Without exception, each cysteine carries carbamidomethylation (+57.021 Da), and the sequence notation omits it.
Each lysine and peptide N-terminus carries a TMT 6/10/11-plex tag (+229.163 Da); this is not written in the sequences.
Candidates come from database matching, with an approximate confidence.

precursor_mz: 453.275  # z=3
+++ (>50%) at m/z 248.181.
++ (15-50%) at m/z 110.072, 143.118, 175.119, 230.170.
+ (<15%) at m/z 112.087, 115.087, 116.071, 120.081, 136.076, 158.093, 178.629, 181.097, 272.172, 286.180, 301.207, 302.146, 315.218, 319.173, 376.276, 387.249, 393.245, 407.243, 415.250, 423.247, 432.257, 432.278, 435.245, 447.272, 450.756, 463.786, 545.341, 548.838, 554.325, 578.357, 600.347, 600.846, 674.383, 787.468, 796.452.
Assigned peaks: y1 175.119, y3 319.173, y4 432.257, y5 545.341, y6 674.383, y7 787.468, b1 301.207, b2 415.250, b3^2 286.180, b5^2 407.243, b6^2 463.786, b8^2 548.838, y1-NH3 158.093, y3-NH3 302.146, b3-NH3 554.325, b5-NH3 796.452, prec-H2O^3 447.272, imm R-NH3 112.087, cleaved tag 230.170
Peptide: ANRLELLGSR (very strong, 99%)
Modifications: only the fixed ones; Molecular formula: C55[13C]4H105N18[15N]O17; Calculated mass: 1356.8040 Da; Intensity explained: 47%; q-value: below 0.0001; Precursor neutral mass: 1356.803 Da; Residues the ladder does not order: none

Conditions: Sample from Synechococcus elongatus PCC 7942 = FACHB-805. Digestion enzyme: trypsin. The mass spectrometer used for acquisition was Q Exactive HF.